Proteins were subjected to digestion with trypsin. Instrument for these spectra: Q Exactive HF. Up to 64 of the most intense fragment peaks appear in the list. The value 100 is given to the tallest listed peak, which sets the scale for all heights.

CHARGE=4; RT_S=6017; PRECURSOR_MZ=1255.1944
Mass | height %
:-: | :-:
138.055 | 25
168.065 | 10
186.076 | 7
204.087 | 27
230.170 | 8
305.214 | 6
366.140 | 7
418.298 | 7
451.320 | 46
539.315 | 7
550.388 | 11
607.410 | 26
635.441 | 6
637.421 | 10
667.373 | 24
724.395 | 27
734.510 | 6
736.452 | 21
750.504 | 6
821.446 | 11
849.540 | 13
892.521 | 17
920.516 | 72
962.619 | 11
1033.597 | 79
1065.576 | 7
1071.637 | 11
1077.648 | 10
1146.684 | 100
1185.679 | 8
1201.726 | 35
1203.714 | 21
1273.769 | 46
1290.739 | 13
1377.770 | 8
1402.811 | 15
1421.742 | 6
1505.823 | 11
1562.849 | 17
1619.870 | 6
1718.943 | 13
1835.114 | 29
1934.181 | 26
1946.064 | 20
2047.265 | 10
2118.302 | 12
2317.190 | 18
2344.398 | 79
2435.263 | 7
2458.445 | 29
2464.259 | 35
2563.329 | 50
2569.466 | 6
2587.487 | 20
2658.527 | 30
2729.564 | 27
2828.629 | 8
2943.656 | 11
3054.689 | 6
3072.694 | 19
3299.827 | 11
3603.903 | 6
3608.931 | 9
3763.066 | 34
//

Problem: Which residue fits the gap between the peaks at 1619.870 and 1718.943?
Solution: Subtraction gives 99.073, which matches the residue mass of valine (V) (99.068).

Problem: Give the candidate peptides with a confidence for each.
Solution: [TMTpro]-SFQGPVLIGSSQGGVNIEDVAAENPEAIVK[TMTpro]EPVDIIEGVK[TMTpro]
Conf.: high
Competing matches: nothing close

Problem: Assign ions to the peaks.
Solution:
1146.684: b8
1033.597: b7
2344.398: y16
920.516: b6
1273.769: y9
451.320: y1
2658.527: y19
2458.445: y17
1835.114: y11
2729.564: y20
724.395: b4
1934.181: y12
607.410: y3
667.373: b3
1203.714: b9
736.452: y4
1946.064: b17
2587.487: y18
3072.694: y23
892.521: a6
1562.849: b13
1402.811: y10
1290.739: b10
1718.943: b15
849.540: y5
2118.302: y14
962.619: y6
1505.823: b12
821.446: b5
550.388: y2
2943.656: y22
3299.827: y25
2047.265: y13
1077.648: y7
2828.629: y21
1377.770: b11
539.315: b2
3054.689: y23-H2O
1619.870: b14
2569.466: y18-H2O
305.214: whole tag